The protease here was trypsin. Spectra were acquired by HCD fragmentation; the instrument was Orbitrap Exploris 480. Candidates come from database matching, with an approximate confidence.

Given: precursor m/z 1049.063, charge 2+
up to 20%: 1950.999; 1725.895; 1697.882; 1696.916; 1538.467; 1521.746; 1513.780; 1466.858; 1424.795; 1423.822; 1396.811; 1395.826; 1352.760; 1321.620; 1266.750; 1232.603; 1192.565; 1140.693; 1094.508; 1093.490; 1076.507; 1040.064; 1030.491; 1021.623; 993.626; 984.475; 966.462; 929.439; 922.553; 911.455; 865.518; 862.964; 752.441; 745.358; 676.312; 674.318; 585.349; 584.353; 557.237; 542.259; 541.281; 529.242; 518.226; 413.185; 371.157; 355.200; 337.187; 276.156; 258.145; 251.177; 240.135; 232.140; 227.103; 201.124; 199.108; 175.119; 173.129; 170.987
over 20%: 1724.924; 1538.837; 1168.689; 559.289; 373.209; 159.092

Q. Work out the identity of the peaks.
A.
1538.837  b15+
373.209  y3+
1724.924  b16+
559.289  y4+
1168.689  b11+
159.092  immonium W
227.103  int. PE
929.439  y8+
1021.623  b10+
1140.693  a11+
371.157  int. PSAD
584.353  b5+
276.156  y2+
1040.064  p-H2O++
1076.507  y9+
199.108  int. PE-CO
1423.822  b14+
674.318  y5+
1696.916  a16+
993.626  a10+
258.145  y2-H2O+
355.200  y3-H2O+
1513.780  y14+
541.281  y4-H2O+
1232.603  y11+
557.237  int. PSADW
865.518  b8+
1352.760  b13+
542.259  y4-NH3+
201.124  b2+
173.129  a2+
1950.999  b18+
922.553  b9+
745.358  y6+
413.185  int. WPE
862.964  b16++
752.441  b7+

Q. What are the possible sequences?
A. SLINRPALGVFPSADWPEK (confidence 99%)

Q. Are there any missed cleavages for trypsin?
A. No missed cleavages.

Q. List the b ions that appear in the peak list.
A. b2, b5, b7, b8, b9, b10, b11, b13, b14, b15, b16 and b18.

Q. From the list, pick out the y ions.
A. y2, y3, y4, y5, y6, y8, y9, y11 and y14.